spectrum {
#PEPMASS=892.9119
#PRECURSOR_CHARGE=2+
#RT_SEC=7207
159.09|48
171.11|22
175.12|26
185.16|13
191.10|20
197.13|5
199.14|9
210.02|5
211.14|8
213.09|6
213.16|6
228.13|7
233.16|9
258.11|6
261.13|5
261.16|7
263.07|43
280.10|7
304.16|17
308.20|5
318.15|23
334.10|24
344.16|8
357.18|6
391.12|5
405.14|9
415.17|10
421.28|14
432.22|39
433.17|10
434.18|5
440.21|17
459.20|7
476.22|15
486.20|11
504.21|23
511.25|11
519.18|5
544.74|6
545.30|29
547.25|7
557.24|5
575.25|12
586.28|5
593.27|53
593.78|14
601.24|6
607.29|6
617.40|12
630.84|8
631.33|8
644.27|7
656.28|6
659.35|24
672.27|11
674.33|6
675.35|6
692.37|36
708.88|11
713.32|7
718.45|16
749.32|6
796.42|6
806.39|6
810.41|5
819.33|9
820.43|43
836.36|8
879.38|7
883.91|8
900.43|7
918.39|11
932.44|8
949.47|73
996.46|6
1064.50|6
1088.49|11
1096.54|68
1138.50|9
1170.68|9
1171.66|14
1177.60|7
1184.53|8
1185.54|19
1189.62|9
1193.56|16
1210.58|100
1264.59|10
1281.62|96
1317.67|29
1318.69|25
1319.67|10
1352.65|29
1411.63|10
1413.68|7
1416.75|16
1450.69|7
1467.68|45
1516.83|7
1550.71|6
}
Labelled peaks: 175.12 [y(1) +R] | 304.16 [y(2) +E] | 432.22 [y(3) +Q] | 545.30 [y(4) +L] | 692.37 [y(5) +F] | 820.43 [y(6) +Q] | 949.47 [y(7) +E] | 1096.54 [y(8) +F] | 1210.58 [y(9) +N] | 1281.62 [y(10) +A] | 1352.65 [y(11) +A] | 1467.68 [y(12) +D] | 171.11 [b(2) +GI] | 318.15 [b(3) +M[+15.9949]] | 433.17 [b(4) +D] | 504.21 [b(5) +A] | 575.25 [b(6) +A] | 836.36 [b(8) +NF] | 675.35 [y(5)-NH3] | 932.44 [y(7)-NH3] | 1193.56 [y(9)-NH3] | 1264.59 [y(10)-NH3] | 1550.71 [y(13)-CH4SO] | 415.17 [b(4)-H2O] | 440.21 [b(5)-CH4SO] | 486.20 [b(5)-H2O] | 511.25 [b(6)-CH4SO] | 557.24 [b(6)-H2O] | 672.27 [b(7)-NH3] | 819.33 [b(8)-NH3] | 476.22 [a(5)] | 547.25 [a(6)] | 883.91 [precursor-H2O^2] | 233.16 [int. FL-CO] | 258.11 [int. EQ] | 261.13 [int. IM[+15.9949]] | 261.16 [int. FL] | 263.07 [int. M[+15.9949]D] | 334.10 [int. M[+15.9949]DA] | 405.14 [int. M[+15.9949]DAA]
Interpretation: GIM[+15.9949]DAANFEQFLQER
Match probability: 99%
Modified residues: oxidation on M3
Elemental formula: C77H117N21O26S
Theoretical neutral mass: 1783.8199 Da
Mass error: -6.0 ppm
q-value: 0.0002
Protein match: Large ribosomal subunit protein eL22 (Rpl22, A0A3L7IA10)
Protein positions: 32-46
Organism: Cricetulus griseus
Cleavage: one end was not made by the enzyme
Order not fixed by the main ion series: G1-I2

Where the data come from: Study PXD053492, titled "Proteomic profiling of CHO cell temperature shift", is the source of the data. The sample was sourced from Cricetulus griseus. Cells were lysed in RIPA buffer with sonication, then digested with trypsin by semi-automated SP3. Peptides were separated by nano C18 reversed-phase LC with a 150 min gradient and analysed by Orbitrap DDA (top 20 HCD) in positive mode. Experimental condition: strain: CHO-K1 (monoclonal antibody producing); material: cells; medium: SFM-II; treatment: temperature shift to 31 °C. The proteins were cleaved with trypsin. Run on Orbitrap Eclipse, fragmented with HCD.